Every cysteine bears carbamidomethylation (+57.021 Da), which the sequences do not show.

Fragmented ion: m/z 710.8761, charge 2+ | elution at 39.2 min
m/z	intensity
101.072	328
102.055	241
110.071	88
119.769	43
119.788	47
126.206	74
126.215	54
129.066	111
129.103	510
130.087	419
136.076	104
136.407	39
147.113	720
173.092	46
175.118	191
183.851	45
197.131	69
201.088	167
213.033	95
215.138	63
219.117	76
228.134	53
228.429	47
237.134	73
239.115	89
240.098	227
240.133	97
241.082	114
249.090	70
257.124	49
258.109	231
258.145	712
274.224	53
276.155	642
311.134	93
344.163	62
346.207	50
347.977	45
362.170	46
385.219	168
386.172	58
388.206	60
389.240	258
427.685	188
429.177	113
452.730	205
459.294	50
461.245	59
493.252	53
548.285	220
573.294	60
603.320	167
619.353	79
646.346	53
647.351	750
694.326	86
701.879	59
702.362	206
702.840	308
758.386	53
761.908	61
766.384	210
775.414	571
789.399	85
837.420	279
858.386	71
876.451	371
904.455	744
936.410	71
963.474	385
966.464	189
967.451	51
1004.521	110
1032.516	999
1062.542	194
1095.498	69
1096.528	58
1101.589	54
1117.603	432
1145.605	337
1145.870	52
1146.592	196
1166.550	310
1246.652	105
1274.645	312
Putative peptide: RVEYVQEQIEK (99%)
Mods: none | Chemical formula: C62H101N17O21 | Precursor mass error: +1.3 ppm | Explained intensity: 63% | Cleavages seen: 8 of 10 | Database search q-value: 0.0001 | Protein's organism: Drosophila melanogaster | Measured neutral mass: 1419.738 Da | Stretches of unproven order: R1-E3
Fragment matches: 101.072 Imm-Q, 102.055 Imm-E, 129.103 y1-18, 130.087 y1-17, 136.076 Imm-Y, 147.113 y1, 228.134 internal VQ, 240.098 internal QE-18, 258.109 internal QE, 258.145 y2-18, 276.155 y2, 385.219 b3, 388.206 b6^2, 389.240 y3, 452.730 b7^2, 548.285 b4, 573.294 b9^2, 619.353 a5, 646.346 y5, 647.351 b5, 701.879 precursor-18^2, 702.362 precursor-17^2, 758.386 b6-17, 775.414 b6, 904.455 b7, 1004.521 a8, 1032.516 b8, 1117.603 a9, 1145.605 b9, 1246.652 y10-18, 1274.645 b10
Likely also present: QQAEEAYNNLSR [z=2] - 175.118 y1, 257.124 b2, 603.320 y5, 766.384 y6, 837.420 y7, 966.464 y8, 1166.550 y10

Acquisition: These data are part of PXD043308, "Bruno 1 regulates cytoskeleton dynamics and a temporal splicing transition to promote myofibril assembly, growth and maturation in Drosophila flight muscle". The biological source of the sample is Drosophila melanogaster. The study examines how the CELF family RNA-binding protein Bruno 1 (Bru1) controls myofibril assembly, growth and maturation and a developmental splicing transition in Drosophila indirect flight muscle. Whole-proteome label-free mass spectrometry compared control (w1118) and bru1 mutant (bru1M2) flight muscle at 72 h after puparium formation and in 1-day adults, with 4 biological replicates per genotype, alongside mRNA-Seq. Conditions of this sample: material: flight muscle. Digestion enzyme: trypsin. Fragmentation was carried out by HCD, with Q Exactive HF as the instrument.